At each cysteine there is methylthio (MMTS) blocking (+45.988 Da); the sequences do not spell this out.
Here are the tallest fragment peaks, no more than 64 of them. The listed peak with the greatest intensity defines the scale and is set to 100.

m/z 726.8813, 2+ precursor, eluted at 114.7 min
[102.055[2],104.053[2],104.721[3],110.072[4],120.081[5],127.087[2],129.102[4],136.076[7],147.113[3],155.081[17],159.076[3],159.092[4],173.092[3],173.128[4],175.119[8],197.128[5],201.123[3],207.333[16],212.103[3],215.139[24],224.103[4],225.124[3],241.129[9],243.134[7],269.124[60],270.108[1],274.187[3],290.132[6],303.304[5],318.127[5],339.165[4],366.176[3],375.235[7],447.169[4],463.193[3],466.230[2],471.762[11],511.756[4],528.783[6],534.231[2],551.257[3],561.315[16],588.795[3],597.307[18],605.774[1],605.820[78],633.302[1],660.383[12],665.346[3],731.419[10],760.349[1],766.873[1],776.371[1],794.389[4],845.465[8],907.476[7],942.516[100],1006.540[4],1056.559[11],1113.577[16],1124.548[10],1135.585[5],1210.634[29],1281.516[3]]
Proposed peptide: ELPGNPNAVWTVR
Conf.: 0.99
Other contenders: none
Monoisotopic mass: 1451.7521 Da
Precursor mass error: -2.8 ppm
Protein match: Splicing factor 3B subunit 3 (Sf3b3, Q921M3)
Residues: 451-463
Taxon: Mus musculus
Cleavage: one end was not made by the enzyme
Peak identities:
[102.055[2] "a1",104.053[2] "n/a",104.721[3] "n/a",110.072[4] "n/a",120.081[5] "n/a",127.087[2] "internal PG-CO",129.102[4] "n/a",136.076[7] "n/a",147.113[3] "n/a",155.081[17] "internal PG",159.076[3] "n/a",159.092[4] "Imm-W",173.092[3] "n/a",173.128[4] "internal TV-CO",175.119[8] "y1",197.128[5] "n/a",201.123[3] "internal TV",207.333[16] "n/a",212.103[3] "internal NP",215.139[24] "a2",224.103[4] "n/a",225.124[3] "b2-H2O",241.129[9] "n/a",243.134[7] "b2",269.124[60] "internal PGN",270.108[1] "n/a",274.187[3] "y2",290.132[6] "n/a",303.304[5] "n/a",318.127[5] "n/a",339.165[4] "n/a",366.176[3] "internal PGNP",375.235[7] "y3",447.169[4] "n/a",463.193[3] "n/a",466.230[2] "n/a",471.762[11] "y8++",511.756[4] "n/a",528.783[6] "y9++",534.231[2] "n/a",551.257[3] "internal PGNPNA",561.315[16] "y4",588.795[3] "n/a",597.307[18] "y11-NH3++",605.774[1] "n/a",605.820[78] "y11++",633.302[1] "n/a",660.383[12] "y5",665.346[3] "n/a",731.419[10] "y6",760.349[1] "n/a",766.873[1] "n/a",776.371[1] "n/a",794.389[4] "n/a",845.465[8] "y7",907.476[7] "n/a",942.516[100] "y8",1006.540[4] "n/a",1056.559[11] "y9",1113.577[16] "y10",1124.548[10] "n/a",1135.585[5] "n/a",1210.634[29] "y11",1281.516[3] "n/a"]

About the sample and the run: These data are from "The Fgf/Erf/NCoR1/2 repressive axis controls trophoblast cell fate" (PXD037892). The sample is from Mus musculus. Experimental condition: strain: TSGFP trophoblast stem cell line; material: trophoblast stem cells; genotype: Tbl1x-3xFlag overexpression; treatment: PD0325901; dose: 3 µM; extract: anti-FLAG co-immunoprecipitation of nuclear extract, on-bead digest; method: Q Exactive HF. Protein cleavage by trypsin. Precursor fragmentation: HCD.